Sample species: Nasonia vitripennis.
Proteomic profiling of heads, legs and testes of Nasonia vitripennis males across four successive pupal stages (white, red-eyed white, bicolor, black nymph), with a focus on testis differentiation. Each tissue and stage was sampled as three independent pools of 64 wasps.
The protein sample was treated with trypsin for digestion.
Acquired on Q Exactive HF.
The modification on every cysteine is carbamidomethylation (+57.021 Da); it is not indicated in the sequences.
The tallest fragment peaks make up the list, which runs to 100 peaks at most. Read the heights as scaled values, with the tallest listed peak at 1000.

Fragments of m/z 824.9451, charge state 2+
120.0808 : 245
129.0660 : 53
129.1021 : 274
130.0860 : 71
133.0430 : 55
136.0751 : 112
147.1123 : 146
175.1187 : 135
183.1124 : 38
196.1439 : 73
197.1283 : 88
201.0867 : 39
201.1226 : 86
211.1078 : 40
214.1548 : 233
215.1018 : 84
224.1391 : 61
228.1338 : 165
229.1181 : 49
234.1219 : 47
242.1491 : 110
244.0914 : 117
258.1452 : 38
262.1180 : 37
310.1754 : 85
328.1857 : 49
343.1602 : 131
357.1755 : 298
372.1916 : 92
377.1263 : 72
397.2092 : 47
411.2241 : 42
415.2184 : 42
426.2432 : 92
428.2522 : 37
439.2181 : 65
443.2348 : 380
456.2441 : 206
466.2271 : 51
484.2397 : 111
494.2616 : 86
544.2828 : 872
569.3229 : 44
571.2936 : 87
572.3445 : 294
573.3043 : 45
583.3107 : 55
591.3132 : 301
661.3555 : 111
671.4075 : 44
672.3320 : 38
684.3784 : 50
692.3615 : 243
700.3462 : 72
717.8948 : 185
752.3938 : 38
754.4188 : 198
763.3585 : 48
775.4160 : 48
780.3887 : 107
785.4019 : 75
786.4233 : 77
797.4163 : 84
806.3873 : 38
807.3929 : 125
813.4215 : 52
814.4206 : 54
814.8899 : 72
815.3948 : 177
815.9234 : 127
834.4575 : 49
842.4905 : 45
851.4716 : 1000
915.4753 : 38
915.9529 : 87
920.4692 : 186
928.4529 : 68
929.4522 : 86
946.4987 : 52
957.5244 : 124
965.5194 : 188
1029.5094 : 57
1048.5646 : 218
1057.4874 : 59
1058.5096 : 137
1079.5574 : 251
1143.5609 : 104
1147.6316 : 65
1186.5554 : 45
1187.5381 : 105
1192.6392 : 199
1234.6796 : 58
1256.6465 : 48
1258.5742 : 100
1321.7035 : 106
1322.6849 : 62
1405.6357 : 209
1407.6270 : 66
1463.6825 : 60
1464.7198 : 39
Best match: VDISSVKLDTPPSYK (99%)
Mods: none
Elemental formula: C74H121N17O25
Error: +2.2 ppm
Matched intensity: 26%
From protein: transketolase (100115215, A0A7M7G1J0)
Residues: 301-315
Species: Nasonia vitripennis
Neutral mass: 1647.876 Da
Order not shown by the fragments: none
Matched peaks:
y1: 147.1123
y2: 310.1754
y3: 397.2092
y4: 494.2616
y5: 591.3132
y6: 692.3615
y7: 807.3929
y8: 920.4692
y9: 1048.5646
y10: 1147.6316
y11: 1234.6796
y12: 1321.7035
y12²⁺: 661.3555
y13²⁺: 717.8948
y14²⁺: 775.4160
b2: 215.1018
b3: 328.1857
b4: 415.2184
b8: 842.4905
b9: 957.5244
y1-H2O: 129.1021
y1-NH3: 130.0860
y5-H2O: 573.3043
b5-H2O: 484.2397
b6-H2O: 583.3107
b13-NH3: 1322.6849
Imm-Y: 136.0751
Apparently also in the isolation window: QIFAEEDELQPNGR/2 at m/z 823.39, with y1 175.1187, b2 242.1491, y4 443.2348, y5 571.2936, y6 684.3784, y7 813.4215, y8 928.4529, y9 1057.4874